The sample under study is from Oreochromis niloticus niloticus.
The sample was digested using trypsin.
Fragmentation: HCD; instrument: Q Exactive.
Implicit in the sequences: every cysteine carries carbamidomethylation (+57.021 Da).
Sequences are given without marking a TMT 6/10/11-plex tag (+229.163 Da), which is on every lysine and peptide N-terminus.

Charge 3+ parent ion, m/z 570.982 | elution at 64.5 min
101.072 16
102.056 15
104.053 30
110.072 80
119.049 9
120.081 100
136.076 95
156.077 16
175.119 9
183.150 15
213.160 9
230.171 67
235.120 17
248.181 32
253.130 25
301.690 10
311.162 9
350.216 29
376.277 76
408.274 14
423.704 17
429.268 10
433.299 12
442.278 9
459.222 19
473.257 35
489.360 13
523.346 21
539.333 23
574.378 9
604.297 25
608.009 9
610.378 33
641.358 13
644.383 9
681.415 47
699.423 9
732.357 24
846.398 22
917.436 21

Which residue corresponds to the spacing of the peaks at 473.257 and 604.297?
Gap of 131.040 observed, consistent with residue mass 131.040 for methionine (M).

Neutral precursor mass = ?
1709.924 Da, calculated as (m/z − 1.00728) × 3.

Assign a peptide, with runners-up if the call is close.
ENMQNAIASFK
Probability correct: 0.99

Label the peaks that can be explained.
mz,ion
376.277,y1+
523.346,y2+
610.378,y3+
681.415,y4+
473.257,b2+
604.297,b3+
732.357,b4+
846.398,b5+
917.436,b6+
101.072,immonium Q
102.056,immonium E
104.053,immonium M
120.081,immonium F
230.171,whole tag

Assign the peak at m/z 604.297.
The identity of the m/z 604.297 peak is b3+: the first 3 residues (ENM), charge 1+.

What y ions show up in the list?
y1, y2, y3 and y4.